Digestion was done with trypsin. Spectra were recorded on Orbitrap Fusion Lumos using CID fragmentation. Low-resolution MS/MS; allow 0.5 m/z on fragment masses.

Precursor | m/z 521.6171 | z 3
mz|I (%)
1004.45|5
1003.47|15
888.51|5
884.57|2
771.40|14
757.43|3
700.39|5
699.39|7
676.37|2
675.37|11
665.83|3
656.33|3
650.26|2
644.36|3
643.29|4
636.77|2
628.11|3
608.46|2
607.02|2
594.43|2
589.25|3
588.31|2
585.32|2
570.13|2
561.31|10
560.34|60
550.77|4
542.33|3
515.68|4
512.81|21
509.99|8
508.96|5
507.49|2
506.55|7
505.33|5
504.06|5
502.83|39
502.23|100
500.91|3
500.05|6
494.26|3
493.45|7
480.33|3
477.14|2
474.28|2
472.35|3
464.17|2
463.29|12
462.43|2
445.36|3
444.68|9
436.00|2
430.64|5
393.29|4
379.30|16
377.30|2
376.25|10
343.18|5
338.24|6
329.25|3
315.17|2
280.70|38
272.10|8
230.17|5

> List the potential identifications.
(tmt)-HIYNMDPSK(tmt)
Confidence: 0.99

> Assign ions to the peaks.
502.23 (b6^2), 560.34 (y3), 280.70 (y3^2), 379.30 (b4^2), 1003.47 (b6), 463.29 (y2), 675.37 (y4), 561.31 (y3 iso1), 376.25 (y1), 444.68 (b5^2), 338.24 (y4^2), 1004.45 (b6 iso1), 888.51 (b5), 643.29 (b3), 550.77 (b7^2), 757.43 (b4), 480.33 (b2), 377.30 (y1 iso1), 594.43 (b8^2), 464.17 (y2 iso1), 676.37 (y4 iso1)

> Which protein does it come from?
Laminin subunit alpha-4 (Lama4, P97927), residues 1018 to 1026.

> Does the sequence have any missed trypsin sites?
None were missed.